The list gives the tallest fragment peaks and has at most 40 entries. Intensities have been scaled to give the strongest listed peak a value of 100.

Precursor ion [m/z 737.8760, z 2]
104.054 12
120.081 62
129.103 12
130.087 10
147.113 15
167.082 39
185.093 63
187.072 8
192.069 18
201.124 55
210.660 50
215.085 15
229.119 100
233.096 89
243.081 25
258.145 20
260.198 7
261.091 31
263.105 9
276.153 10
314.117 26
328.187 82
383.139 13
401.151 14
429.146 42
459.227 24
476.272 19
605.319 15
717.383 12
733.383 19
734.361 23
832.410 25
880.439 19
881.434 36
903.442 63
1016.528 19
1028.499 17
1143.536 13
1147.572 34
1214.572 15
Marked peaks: 147.11 [y1 +K], 260.20 [y2 +I], 717.38 [y6], 832.41 [y7 +N(deam)], 903.44 [y8 +A], 1016.53 [y9 +I], 1147.57 [y10 +M], 229.12 [b2 +DL], 328.19 [b3 +V], 459.23 [b4 +M], 129.10 [y1-H2O], 130.09 [y1-NH3], 201.12 [a2], 104.05 [Imm-M]
Rank 1: DLVMIAN(deam)DVNEIK [0.90] or DLVMIANDVN(deam)EIK [0.05]
These differ only in where the modification sits.
Modified residues: deamidation on N7
Chemical formula: C63H107N15O23S
Intensity explained: 40%
Taxon: Bacillus subtilis
Neutral mass: 1473.737 Da
Stretches of unproven order: D1-L2, D8-E11

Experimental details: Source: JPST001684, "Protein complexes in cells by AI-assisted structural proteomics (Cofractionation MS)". Origin (species): Bacillus subtilis subsp. subtilis str. 168. The study maps protein–protein interactions in Bacillus subtilis by combining in-cell crosslinking MS, co-fractionation MS and AlphaFold-Multimer structure prediction. In this co-fractionation dataset, lysates of cells crosslinked in vivo with DSSO and of untreated cells (three replicates each) were separated by size exclusion chromatography and fractions analysed by label-free LC-MS/MS to compare co-elution profiles. For digestion, trypsin was used. Which instrument? Q Exactive.